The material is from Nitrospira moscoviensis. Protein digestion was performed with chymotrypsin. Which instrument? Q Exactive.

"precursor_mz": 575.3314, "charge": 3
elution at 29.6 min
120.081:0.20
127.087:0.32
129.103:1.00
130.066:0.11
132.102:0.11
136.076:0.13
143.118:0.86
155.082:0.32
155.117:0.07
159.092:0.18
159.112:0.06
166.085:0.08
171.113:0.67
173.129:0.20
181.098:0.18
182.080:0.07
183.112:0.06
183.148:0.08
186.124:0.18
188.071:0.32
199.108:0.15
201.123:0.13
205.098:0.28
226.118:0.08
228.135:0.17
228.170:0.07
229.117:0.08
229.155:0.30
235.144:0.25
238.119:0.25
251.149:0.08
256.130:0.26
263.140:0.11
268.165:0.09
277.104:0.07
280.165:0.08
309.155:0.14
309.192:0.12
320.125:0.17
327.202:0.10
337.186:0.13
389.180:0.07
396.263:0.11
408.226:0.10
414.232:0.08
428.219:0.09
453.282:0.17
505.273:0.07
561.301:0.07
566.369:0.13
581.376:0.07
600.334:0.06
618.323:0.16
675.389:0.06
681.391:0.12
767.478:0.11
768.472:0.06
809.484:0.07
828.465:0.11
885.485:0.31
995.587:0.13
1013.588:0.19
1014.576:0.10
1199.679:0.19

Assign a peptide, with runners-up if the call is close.
VAGPTVSVKGPLGKLDW, probability 0.99

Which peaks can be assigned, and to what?
| m/z | ion |
|---|---|
| 205.098 | y1 |
| 320.125 | y2 |
| 561.301 | y4 |
| 618.323 | y5 |
| 828.465 | y7 |
| 885.485 | y8 |
| 1013.588 | y9 |
| 1199.679 | y11 |
| 171.113 | b2 |
| 228.135 | b3 |
| 408.226 | b5-H2O |
| 143.118 | a2 |
| 226.118 | int. AGP |
| 238.119 | int. GPT-H2O |
| 256.130 | int. GPT |
| 268.165 | int. GPL |
| 396.263 | int. KGPL |
| 414.232 | int. GKLD |
| 159.092 | imm. W |

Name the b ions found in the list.
b2 and b3.

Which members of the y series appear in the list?
y1, y2, y4, y5, y7, y8, y9 and y11.

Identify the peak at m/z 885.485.
The signal at m/z 885.485 corresponds to y8, namely the last 8 residues (GPLGKLDW), charge 1+.